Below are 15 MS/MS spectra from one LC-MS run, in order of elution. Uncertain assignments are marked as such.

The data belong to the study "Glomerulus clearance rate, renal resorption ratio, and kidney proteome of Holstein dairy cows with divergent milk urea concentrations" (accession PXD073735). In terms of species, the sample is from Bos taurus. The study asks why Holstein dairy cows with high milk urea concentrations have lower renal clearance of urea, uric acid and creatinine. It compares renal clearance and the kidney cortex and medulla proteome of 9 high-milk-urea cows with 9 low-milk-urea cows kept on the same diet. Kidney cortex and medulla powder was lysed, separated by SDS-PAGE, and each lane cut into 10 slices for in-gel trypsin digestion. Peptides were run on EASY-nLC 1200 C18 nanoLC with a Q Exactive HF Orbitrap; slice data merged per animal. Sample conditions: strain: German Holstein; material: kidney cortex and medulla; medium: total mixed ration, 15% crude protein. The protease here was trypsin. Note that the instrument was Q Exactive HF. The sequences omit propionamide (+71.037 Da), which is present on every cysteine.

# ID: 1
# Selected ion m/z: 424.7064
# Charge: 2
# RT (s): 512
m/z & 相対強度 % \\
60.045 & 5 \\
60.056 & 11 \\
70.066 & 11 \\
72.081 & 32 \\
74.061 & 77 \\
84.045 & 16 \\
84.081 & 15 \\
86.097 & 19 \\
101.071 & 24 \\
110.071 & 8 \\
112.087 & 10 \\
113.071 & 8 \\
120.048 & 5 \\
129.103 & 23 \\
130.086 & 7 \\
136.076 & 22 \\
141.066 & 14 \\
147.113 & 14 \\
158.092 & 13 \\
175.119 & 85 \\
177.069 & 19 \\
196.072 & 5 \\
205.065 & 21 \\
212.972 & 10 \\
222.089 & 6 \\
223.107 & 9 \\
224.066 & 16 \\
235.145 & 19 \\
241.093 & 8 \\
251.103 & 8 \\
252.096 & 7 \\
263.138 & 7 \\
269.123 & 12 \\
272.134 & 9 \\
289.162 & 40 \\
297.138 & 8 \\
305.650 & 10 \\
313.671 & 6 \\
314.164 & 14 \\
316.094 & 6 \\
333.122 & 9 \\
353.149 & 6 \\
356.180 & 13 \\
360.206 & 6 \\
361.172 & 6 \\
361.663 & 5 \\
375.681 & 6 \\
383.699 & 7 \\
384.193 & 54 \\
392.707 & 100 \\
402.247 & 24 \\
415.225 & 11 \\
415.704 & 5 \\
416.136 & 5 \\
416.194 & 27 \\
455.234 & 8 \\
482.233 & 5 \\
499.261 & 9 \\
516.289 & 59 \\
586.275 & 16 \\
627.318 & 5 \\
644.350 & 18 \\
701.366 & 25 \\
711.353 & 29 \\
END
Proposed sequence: M(+15.99)GQNLNR
Reliability: 0.99
Matched peaks:
ion	m/z
parent-CH4SO++	392.707
y(1)	175.119
y(4)	516.289
y(2)	289.162
parent-NH3++	416.194
y(6)	701.366
imm. Q	101.071
y(3)	402.247
b(2)	205.065
imm. L/I	86.097
a(2)	177.069
y(5)	644.350
imm. Q-NH3	84.045
b(2)-CH4SO	141.066
y(5)-NH3++	314.164
y(1)-NH3	158.092
b(3)-CH4SO	269.123
imm. R-NH3	112.087
y(4)-NH3	499.261
b(3)	333.122
y(2)-NH3	272.134
b(3)-NH3	316.094
a(1)	120.048
parent-H2O++	415.704
y(5)-NH3	627.318

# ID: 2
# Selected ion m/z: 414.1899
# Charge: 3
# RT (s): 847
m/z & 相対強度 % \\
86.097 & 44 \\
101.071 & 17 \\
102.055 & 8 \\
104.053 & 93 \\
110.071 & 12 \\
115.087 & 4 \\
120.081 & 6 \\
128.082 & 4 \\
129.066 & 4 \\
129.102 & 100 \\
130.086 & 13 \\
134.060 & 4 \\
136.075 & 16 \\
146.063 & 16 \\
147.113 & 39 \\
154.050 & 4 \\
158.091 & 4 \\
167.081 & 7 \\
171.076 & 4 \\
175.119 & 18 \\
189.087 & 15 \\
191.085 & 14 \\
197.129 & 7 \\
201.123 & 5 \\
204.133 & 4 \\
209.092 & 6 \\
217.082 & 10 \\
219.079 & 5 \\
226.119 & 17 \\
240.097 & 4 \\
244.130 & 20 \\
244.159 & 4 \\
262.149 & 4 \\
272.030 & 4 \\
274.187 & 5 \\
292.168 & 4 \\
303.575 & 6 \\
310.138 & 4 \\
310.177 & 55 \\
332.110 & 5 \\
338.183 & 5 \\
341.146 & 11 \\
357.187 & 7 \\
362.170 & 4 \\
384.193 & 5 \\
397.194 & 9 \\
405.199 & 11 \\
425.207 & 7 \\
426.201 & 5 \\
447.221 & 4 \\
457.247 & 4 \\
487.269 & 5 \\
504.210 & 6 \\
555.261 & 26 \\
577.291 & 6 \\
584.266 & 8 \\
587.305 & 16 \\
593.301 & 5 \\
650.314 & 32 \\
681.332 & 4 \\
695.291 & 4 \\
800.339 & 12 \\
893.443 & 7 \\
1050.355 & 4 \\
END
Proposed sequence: MSEDKPQDYK
Reliability: 0.99
Matched peaks:
ion	m/z
y(1)-H2O	129.102
imm. M	104.053
y(2)	310.177
y(1)	147.113
y(5)	650.314
y(9)++	555.261
imm. Q	101.071
imm. Y	136.075
a(2)	191.085
y(1)-NH3	130.086
int PQD	341.146
imm. E	102.055
y(3)	425.207
y(7)	893.443
int PQDY	504.210
int SED	332.110
b(2)	219.079
y(2)-H2O	292.168
y(7)++	447.221

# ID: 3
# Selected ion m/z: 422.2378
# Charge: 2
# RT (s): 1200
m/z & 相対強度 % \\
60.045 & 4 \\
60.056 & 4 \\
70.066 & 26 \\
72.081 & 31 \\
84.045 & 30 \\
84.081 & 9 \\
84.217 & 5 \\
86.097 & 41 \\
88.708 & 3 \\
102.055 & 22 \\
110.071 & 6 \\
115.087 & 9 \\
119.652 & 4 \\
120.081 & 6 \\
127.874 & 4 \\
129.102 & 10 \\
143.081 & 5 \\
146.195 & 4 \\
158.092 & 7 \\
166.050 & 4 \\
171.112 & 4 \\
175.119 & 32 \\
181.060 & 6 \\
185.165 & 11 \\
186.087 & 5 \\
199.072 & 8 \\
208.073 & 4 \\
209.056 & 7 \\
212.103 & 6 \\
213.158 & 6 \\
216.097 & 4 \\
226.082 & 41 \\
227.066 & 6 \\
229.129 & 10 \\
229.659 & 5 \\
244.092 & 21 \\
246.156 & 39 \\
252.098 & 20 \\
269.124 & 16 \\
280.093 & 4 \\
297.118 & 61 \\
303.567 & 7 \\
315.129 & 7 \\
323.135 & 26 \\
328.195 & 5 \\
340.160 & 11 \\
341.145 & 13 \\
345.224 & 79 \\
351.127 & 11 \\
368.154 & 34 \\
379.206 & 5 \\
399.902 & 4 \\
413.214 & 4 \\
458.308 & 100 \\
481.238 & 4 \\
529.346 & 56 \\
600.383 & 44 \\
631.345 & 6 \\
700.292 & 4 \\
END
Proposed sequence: ENAALVAR
Reliability: 0.99
Matched peaks:
ion	m/z
y(4)	458.308
y(3)	345.224
b(3)-H2O	297.118
y(5)	529.346
y(6)	600.383
imm. L/I	86.097
b(2)-H2O	226.082
y(2)	246.156
b(4)-H2O	368.154
y(1)	175.119
imm. V	72.081
imm. E-H2O	84.045
a(1)	102.055
b(2)	244.092
int LV-CO	185.165
y(2)-NH3	229.129
int AA-CO	115.087
b(3)	315.129
y(1)-NH3	158.092
int LV	213.158
b(2)-NH3	227.066
y(3)-NH3	328.195
y(4)++	229.659
int AA	143.081
int NA	186.087
a(2)	216.097
int VA	171.112
b(5)-H2O	481.238

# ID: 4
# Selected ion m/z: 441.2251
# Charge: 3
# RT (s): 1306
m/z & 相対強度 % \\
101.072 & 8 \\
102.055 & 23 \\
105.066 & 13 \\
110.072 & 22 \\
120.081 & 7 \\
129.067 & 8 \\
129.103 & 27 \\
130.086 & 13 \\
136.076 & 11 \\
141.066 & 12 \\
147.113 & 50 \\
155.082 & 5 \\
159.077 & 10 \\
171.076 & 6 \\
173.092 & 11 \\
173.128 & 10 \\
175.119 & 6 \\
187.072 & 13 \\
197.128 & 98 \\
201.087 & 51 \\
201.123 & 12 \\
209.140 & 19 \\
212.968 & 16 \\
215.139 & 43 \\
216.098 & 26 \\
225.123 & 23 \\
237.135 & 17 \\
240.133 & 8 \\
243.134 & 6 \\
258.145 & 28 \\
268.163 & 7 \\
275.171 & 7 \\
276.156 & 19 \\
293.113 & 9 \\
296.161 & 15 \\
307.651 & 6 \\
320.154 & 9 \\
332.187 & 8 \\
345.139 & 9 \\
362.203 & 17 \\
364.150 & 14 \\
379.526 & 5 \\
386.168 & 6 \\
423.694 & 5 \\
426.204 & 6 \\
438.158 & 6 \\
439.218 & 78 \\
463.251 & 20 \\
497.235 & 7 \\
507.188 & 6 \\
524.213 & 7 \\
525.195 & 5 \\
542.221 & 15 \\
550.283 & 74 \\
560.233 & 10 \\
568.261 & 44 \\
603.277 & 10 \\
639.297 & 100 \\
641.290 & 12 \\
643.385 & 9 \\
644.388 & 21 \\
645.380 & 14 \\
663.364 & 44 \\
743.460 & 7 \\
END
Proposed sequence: SQGGETVLSTSQK
Reliability: 0.99
Matched peaks:
ion	m/z
y(5)	550.283
y(1)	147.113
y(6)	663.364
y(2)-NH3	258.145
y(1)-H2O	129.103
b(2)	216.098
imm. E	102.055
y(4)	463.251
y(3)	362.203
b(6)-H2O	542.221
y(1)-NH3	130.086
b(7)-H2O	641.290
y(3)-NH3++	173.092
b(6)	560.233
int GGET	345.139
y(6)++	332.187
imm. Q	101.072
y(2)	275.171

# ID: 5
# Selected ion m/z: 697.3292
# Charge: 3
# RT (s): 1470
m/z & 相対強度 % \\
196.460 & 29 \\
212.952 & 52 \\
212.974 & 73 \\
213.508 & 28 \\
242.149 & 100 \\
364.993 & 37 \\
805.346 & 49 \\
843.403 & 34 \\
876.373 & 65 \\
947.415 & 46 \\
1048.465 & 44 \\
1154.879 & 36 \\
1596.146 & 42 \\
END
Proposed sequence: IQAAASTPSNTTAASDANAGDR
Reliability: 0.60
Matched peaks:
ion	m/z
b(2)	242.149
y(9)	876.373
y(8)	805.346
y(10)	947.415
y(11)	1048.465

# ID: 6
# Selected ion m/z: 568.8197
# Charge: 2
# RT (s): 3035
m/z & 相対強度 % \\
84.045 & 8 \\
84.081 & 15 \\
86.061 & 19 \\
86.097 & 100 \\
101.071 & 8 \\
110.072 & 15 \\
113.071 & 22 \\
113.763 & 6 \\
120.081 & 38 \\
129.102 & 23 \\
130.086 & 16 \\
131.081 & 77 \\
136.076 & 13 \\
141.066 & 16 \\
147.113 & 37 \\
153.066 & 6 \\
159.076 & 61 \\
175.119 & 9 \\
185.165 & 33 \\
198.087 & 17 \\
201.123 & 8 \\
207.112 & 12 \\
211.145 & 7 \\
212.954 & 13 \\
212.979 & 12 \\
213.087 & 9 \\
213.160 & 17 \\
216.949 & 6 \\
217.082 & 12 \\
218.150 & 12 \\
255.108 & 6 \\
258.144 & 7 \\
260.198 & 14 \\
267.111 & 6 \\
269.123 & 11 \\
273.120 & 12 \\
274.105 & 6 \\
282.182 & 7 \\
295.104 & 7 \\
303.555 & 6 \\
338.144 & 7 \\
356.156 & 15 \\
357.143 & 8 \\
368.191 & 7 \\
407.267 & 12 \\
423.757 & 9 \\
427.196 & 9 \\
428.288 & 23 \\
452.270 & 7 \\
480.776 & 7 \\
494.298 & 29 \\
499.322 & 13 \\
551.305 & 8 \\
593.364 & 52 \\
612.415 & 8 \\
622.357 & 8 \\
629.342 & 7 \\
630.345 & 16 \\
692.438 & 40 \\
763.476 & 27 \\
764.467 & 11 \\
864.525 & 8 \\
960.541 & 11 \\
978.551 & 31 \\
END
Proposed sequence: GTGGTAVVSFLK
Reliability: 0.99
Matched peaks:
ion	m/z
imm. L/I	86.097
a(2)	131.081
b(2)	159.076
y(5)	593.364
y(6)	692.438
imm. F	120.081
y(1)	147.113
y(10)	978.551
y(4)	494.298
y(7)	763.476
y(1)-H2O	129.102
b(3)-H2O	198.087
y(1)-NH3	130.086
b(2)-H2O	141.066
imm. K-NH3	84.081
b(5)-H2O	356.156
y(2)	260.198
b(4)	273.120
y(3)	407.267
y(10)-H2O	960.541
b(6)-H2O	427.196
y(8)-H2O++	423.757
y(8)	864.525
y(10)-H2O++	480.776
y(9)-H2O++	452.270
b(4)-H2O	255.108

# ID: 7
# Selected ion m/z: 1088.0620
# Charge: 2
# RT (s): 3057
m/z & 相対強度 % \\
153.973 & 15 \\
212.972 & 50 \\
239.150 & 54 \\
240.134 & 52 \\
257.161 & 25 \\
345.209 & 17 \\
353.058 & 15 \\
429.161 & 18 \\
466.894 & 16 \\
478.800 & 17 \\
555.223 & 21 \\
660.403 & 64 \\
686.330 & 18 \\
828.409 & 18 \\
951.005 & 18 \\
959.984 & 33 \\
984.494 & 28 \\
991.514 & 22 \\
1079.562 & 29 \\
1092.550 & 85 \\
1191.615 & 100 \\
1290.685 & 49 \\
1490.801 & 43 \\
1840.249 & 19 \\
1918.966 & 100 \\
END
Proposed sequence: KQPESDSLVVTSEDGITTIR
Reliability: 0.90
Matched peaks:
ion	m/z
y(11)	1191.615
y(18)	1918.966
y(10)	1092.550
y(6)	660.403
b(2)-H2O	239.150
b(2)-NH3	240.134
y(12)	1290.685
y(14)	1490.801
y(18)++	959.984
parent-NH3++	1079.562
b(9)	984.494
b(2)	257.161
y(9)	991.514
int PESD	429.161

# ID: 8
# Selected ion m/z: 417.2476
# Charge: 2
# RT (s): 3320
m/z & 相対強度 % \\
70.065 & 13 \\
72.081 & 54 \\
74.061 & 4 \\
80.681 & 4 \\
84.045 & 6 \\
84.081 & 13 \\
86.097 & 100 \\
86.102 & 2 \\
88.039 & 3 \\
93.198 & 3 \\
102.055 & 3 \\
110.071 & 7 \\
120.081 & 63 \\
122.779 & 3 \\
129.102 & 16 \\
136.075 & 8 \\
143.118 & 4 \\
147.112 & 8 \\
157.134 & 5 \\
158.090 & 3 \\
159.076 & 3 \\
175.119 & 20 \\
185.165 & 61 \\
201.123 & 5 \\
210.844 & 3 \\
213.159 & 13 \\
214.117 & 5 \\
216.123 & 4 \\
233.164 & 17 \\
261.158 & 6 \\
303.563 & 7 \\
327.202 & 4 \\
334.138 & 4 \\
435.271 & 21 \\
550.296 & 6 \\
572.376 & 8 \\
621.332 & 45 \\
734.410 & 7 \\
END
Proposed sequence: VIADFLR
Reliability: 0.98
Matched peaks:
ion	m/z
imm. L/I	86.097
imm. F	120.081
a(2)	185.165
imm. V	72.081
y(5)	621.332
y(3)	435.271
y(1)	175.119
int FL-CO	233.164
b(2)	213.159
y(6)	734.410
int FL	261.158
y(4)	550.296
int ADF	334.138
y(1)-NH3	158.090
imm. D	88.039

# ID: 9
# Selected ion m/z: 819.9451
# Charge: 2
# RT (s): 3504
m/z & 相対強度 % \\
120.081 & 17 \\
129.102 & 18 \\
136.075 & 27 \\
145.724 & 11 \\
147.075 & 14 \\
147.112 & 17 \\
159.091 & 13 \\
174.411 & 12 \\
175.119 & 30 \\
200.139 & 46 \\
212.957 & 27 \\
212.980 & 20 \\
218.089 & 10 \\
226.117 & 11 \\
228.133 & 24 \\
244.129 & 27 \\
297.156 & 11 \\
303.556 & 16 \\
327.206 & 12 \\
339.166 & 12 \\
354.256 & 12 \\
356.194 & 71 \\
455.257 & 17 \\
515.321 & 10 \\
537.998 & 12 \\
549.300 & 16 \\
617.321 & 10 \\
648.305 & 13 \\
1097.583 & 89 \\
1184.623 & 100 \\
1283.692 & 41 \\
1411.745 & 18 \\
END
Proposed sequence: NLQVSPLENENLIR
Reliability: 0.90
Matched peaks:
ion	m/z
y(10)	1184.623
y(9)	1097.583
b(3)	356.194
a(2)	200.139
y(11)	1283.692
y(1)	175.119
b(2)	228.133
y(12)	1411.745
b(4)	455.257
y(9)++	549.300
b(3)-NH3	339.166
y(4)	515.321

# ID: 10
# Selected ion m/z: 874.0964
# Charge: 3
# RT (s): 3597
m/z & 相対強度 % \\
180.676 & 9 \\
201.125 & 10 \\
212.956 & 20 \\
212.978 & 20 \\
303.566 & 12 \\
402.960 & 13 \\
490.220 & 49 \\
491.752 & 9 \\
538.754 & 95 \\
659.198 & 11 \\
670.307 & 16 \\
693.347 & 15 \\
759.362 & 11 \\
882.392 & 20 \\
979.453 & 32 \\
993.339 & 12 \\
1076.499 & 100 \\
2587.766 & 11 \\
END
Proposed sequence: SSSTGNLLDKEDLALPPPDYGTSSR
Reliability: 0.60
Matched peaks:
ion	m/z
y(10)	1076.499
y(10)++	538.754
y(9)++	490.220
y(9)	979.453
y(8)	882.392
y(6)	670.307

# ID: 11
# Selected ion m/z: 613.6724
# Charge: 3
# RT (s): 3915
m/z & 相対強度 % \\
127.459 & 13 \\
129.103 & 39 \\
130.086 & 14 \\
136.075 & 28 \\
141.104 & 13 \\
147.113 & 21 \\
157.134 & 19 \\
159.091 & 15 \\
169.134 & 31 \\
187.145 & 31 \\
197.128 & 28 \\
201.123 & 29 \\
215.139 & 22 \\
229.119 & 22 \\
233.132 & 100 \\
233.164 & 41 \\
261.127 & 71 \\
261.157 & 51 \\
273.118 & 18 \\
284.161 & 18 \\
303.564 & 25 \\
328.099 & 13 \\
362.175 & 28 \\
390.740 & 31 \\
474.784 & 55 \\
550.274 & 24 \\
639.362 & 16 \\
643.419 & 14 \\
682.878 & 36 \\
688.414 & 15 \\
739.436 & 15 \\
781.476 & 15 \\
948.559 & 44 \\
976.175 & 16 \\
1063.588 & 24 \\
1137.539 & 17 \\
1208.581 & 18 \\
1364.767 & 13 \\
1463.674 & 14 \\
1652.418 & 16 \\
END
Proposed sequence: M(+15.99)LTLSTLDPAHAVLVNK
Reliability: 0.99
Matched peaks:
ion	m/z
a(2)	233.132
b(2)	261.127
y(9)++	474.784
y(2)	261.157
y(9)	948.559
y(1)-H2O	129.103
y(13)++	682.878
int LT-CO	187.145
y(7)++	390.740
int LS	201.123
b(3)	362.175
b(2)-CH4SO	197.128
y(10)	1063.588
int LD	229.119
int LT	215.139
y(1)	147.113
y(12)++	639.362
y(14)++	739.436
y(6)	643.419
y(1)-NH3	130.086
y(13)	1364.767

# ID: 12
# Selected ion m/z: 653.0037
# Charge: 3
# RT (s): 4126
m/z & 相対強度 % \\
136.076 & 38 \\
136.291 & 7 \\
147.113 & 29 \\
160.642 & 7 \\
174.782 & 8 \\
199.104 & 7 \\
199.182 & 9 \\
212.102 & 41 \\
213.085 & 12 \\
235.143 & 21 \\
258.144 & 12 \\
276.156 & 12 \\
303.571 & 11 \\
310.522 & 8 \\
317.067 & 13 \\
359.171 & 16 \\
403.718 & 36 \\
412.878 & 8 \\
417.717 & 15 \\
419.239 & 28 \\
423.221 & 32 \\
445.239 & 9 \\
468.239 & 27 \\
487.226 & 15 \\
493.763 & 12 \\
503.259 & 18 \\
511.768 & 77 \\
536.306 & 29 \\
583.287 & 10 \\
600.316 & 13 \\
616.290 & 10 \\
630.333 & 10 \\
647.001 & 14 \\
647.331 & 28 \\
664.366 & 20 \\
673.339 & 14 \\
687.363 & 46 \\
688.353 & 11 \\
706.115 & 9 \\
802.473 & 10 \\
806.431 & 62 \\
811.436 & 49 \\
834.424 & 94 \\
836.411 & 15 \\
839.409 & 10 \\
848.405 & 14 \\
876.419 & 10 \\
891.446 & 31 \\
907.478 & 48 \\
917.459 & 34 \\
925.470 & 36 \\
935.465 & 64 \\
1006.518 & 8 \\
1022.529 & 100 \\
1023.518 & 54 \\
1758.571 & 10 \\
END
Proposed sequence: YVRPGGGFTPNFQLFEK
Reliability: 0.99
Matched peaks:
ion	m/z
y(8)	1022.529
b(8)	834.424
y(8)++	511.768
b(9)	935.465
a(8)	806.431
y(6)	811.436
y(7)-H2O	907.478
b(7)	687.363
int PN	212.102
imm. Y	136.076
y(7)	925.470
b(9)-H2O	917.459
y(3)	423.221
y(1)	147.113
y(4)	536.306
b(12)++	647.331
b(3)	419.239
b(9)++	468.239
a(2)	235.143
y(5)	664.366
y(8)-NH3++	503.259
int PNF	359.171
b(8)++	417.717
int PNFQ	487.226
parent-H2O+++	647.001
int PNFQL	600.316
y(2)	276.156
y(2)-H2O	258.144
b(6)	630.333

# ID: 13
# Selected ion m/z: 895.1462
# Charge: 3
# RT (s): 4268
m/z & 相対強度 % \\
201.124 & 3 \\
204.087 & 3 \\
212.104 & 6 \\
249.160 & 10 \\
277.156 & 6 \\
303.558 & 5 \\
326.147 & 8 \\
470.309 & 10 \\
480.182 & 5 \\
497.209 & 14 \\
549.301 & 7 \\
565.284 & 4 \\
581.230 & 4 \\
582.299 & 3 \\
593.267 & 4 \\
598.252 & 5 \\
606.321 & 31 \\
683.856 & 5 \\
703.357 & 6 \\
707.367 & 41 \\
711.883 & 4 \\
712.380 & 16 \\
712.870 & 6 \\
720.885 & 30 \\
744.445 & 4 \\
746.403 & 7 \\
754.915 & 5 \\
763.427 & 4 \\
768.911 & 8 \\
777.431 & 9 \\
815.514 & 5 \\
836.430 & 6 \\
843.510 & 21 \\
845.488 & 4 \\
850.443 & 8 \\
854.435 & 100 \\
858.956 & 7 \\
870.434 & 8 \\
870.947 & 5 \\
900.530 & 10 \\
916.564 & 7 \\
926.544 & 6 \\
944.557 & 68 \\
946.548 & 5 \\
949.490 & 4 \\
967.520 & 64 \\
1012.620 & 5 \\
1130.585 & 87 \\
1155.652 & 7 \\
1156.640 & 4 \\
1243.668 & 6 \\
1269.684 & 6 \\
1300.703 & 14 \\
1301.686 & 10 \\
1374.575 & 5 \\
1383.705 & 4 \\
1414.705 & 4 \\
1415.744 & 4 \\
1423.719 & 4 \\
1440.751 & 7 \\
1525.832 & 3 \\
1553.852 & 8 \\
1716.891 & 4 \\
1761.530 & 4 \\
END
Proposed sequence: VTLRPYLTPNNNGLYIFTGSSTVR
Reliability: 0.99
Matched peaks:
ion	m/z
y(8)	854.435
y(10)	1130.585
b(8)	944.557
y(9)	967.520
y(7)	707.367
y(6)	606.321
b(13)++	720.885
b(7)	843.510
y(12)	1300.703
int PNNNG	497.209
b(4)	470.309
int YL-CO	249.160
b(14)++	777.431
int PNN	326.147
b(14)	1553.852
y(16)++	870.434
b(15)-NH3++	850.443
b(14)-NH3++	768.911
b(15)++	858.956
b(13)	1440.751
a(8)	916.564
y(5)	549.301
b(10)	1155.652
int PN	212.104
y(11)	1243.668
b(8)-H2O	926.544
y(8)-H2O	836.430
int YL	277.156
b(11)	1269.684
a(7)	815.514
b(12)-NH3++	683.856
b(13)-H2O++	711.883
b(15)	1716.891
b(13)-NH3	1423.719
b(2)	201.124

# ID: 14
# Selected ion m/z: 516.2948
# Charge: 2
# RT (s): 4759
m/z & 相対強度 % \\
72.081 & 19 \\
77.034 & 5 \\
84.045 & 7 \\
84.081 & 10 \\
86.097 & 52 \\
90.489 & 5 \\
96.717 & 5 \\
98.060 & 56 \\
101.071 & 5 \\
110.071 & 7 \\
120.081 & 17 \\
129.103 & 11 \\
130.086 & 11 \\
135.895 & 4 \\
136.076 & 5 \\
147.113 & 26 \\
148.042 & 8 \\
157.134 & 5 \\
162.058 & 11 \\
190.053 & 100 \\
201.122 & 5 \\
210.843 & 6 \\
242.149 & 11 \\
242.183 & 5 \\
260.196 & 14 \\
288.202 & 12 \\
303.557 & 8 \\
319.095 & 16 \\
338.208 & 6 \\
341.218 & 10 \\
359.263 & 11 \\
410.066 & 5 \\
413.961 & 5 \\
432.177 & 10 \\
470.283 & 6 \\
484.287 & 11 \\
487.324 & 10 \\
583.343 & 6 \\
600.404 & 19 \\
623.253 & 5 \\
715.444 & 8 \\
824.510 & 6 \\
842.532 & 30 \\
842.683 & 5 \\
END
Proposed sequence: (+42.01)-M(+15.99)ELLQVLK
Reliability: 0.99
Matched peaks:
ion	m/z
b(1)	190.053
imm. L/I	86.097
y(7)	842.532
y(1)	147.113
imm. V	72.081
y(5)	600.404
b(2)	319.095
y(2)	260.196
y(3)	359.263
y(1)-NH3	130.086
int LQ	242.149
y(1)-H2O	129.103
a(1)	162.058
int LQV	341.218
b(3)	432.177
y(4)	487.324
imm. K-NH3	84.081
imm. E-H2O	84.045
y(7)-H2O	824.510
y(2)-H2O	242.183
imm. Q	101.071

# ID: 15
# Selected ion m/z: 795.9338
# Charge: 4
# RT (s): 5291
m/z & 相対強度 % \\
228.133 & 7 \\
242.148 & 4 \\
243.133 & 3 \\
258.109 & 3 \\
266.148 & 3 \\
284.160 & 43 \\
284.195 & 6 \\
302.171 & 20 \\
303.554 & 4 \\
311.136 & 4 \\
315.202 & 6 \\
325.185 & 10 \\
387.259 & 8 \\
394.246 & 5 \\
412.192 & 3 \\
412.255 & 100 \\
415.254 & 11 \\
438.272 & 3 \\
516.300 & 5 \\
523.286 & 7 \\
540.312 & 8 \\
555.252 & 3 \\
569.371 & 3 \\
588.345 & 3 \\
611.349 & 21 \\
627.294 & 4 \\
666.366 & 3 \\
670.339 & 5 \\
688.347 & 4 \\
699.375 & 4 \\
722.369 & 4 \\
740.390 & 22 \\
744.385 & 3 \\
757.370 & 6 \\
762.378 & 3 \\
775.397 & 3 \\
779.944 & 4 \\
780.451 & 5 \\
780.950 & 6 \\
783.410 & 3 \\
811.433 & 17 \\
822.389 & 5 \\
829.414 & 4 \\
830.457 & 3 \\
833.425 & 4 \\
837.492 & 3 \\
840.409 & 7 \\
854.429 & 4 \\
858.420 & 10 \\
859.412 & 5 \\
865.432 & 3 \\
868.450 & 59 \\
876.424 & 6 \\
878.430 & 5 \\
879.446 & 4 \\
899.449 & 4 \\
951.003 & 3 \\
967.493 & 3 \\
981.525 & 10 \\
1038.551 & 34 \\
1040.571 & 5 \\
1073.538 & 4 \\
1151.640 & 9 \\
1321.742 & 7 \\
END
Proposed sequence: STLITDGSTPINLFNTALGLLGLGAEAQPPAK
Reliability: 0.99
Matched peaks:
ion	m/z
y(4)	412.255
y(9)	868.450
b(3)-H2O	284.160
y(11)	1038.551
y(7)	740.390
y(6)	611.349
b(3)	302.171
y(8)	811.433
b(4)	415.254
int PIN	325.185
b(9)-H2O	858.420
y(10)	981.525
y(12)	1151.640
y(5)	540.312
a(4)	387.259
y(5)-NH3	523.286
int IN	228.133
y(14)	1321.742
y(3)	315.202
b(8)-H2O	757.370
b(9)	876.424
int LGL	284.195
y(4)-H2O	394.246
b(7)-H2O	670.339
b(5)	516.300
b(7)	688.347
int ALG	242.148
int PINLFN	699.375
int GAE	258.109
int PINL	438.272
int PPA	266.148